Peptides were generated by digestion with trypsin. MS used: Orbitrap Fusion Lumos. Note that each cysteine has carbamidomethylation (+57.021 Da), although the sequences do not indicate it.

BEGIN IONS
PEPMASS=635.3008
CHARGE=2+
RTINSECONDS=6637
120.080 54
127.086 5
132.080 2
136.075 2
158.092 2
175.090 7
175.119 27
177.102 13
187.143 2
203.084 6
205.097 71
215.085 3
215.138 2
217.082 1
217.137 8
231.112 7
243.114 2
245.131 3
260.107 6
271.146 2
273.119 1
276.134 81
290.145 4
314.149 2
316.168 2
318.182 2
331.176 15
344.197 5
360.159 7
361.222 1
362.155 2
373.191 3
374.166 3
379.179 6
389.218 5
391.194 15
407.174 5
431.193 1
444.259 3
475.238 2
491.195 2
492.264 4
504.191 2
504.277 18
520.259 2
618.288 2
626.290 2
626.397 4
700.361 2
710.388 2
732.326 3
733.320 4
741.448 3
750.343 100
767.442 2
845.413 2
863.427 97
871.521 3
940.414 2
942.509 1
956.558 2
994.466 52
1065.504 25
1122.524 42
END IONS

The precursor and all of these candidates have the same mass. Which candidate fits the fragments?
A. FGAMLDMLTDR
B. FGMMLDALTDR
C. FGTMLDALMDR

Pick A, FGAMLDMLTDR. Series b and y, matched ions: 13 for A, 7 for B and 5 for C.

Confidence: 99%
Assignments: y6 (750.343) | y7 (863.427) | b3 (276.134) | b2 (205.097) | imm. F (120.080) | y8 (994.466) | y10 (1122.524) | y1 (175.119) | y9 (1065.504) | y4 (504.277) | y3 (391.194) | a2 (177.102) | internal ML-CO (217.137) | internal MLD (360.159) | internal AM-CO (175.090) | a4 (379.179) | internal AM (203.084) | internal GAM (260.107) | b4 (407.174) | a5 (492.264) | y2 (290.145) | y6-NH3 (733.320) | y3-NH3 (374.166) | internal GAML (373.191) | internal ML (245.131) | y6-H2O (732.326) | internal LT (215.138) | b5 (520.259) | y7-H2O (845.413) | internal MLDM (491.195) | y1-NH3 (158.092) | prec-H2O++ (626.290) | internal AML (316.168) | internal LT-CO (187.143) | y5-NH3 (618.288) | internal AMLD (431.193) | y2-NH3 (273.119) | internal TD (217.082)